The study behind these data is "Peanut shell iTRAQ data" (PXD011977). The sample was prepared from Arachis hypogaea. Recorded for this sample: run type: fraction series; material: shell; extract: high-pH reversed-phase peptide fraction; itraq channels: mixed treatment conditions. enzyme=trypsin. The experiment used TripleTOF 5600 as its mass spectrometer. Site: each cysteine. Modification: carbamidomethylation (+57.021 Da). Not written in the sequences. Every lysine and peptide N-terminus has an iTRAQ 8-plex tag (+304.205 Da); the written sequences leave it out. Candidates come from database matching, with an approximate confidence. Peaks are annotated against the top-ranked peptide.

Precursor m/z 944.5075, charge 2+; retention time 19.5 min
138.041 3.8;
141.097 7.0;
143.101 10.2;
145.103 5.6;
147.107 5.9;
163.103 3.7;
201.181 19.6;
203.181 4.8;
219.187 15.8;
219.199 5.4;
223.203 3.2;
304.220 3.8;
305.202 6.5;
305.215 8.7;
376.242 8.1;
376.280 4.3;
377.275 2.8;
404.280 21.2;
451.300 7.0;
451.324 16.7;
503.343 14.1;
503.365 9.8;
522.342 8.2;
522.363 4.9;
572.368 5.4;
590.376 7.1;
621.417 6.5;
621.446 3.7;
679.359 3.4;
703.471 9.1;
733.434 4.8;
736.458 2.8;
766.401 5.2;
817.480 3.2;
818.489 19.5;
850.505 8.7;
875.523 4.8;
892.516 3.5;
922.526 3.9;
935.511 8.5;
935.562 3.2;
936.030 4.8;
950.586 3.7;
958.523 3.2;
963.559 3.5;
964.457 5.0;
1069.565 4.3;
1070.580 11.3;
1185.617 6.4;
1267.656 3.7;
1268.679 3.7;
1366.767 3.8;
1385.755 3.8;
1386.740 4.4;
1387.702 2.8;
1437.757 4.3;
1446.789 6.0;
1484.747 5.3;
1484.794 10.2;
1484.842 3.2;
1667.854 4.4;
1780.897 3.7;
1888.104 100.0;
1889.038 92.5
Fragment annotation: intact tag = 305.215 | a1 = 376.280 | b1 = 404.280 | y1 = 451.324 | b2 = 503.343 | y2 = 522.363 | b3-H2O = 572.368 | b3 = 590.376 | y3 = 621.417 | b4 = 703.471 | y4 = 736.458 | b5 = 818.489 | y5 = 850.505 | b6 = 875.523 | prec-NH3^2+ = 936.030 | y7 = 1070.580 | y8 = 1185.617 | b9 = 1267.656 | y10 = 1385.755 | b11 = 1437.757 | y11 = 1484.794
Proposed sequence: VVSIDGYNDVAK
Match confidence: 99%
Modifications: only the fixed ones
Chemical formula: C70[13C]14H138N20[15N]2O26
Monoisotopic mass: 1887.0563 Da
Error: -29.6 ppm
Matched intensity: 30%
Precursor neutral mass: 1887.000 Da
Stretches of unproven order: none